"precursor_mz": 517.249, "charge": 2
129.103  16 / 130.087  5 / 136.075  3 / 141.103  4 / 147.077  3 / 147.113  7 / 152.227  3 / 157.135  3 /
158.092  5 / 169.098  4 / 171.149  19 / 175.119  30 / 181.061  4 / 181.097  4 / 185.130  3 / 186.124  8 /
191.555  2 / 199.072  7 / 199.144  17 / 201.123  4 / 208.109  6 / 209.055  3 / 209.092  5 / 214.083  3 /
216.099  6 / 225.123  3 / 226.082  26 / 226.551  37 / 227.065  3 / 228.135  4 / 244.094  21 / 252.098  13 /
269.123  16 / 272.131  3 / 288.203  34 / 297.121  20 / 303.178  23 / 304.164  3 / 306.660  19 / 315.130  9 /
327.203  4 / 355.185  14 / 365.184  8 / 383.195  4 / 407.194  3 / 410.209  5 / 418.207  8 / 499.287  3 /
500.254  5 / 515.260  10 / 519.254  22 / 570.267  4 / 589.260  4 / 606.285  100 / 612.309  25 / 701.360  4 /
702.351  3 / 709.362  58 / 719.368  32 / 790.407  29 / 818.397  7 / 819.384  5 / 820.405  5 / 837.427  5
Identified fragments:
157.135  int. AL-CO
158.092  y1-NH3
175.119  y1
185.130  int. AL
201.123  int. LS
216.099  a2
226.082  b2-H2O
227.065  b2-NH3
244.094  b2
297.121  b3-H2O
304.164  y2
315.130  b3
410.209  b4-H2O
418.207  y3
519.254  y4
589.260  y5-NH3
606.285  y5
701.360  y6-H2O
719.368  y6
790.407  y7
Interpretation: ENALSTNER
Certainty: firm, 99%
Not ruled out: none close
PTMs: none
Chemical formula: C40H68N14O18
Monoisotopic mass: 1032.4836 Da
Explained intensity: 44%
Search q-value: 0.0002
From protein: Eukaryotic translation initiation factor 3 subunit E (INT6, S8FJG6)

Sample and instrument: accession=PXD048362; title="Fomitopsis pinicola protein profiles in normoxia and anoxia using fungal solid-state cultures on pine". Sample: Fomitopsis pinicola. The digest was prepared with trypsin. The data come from Orbitrap Exploris 480.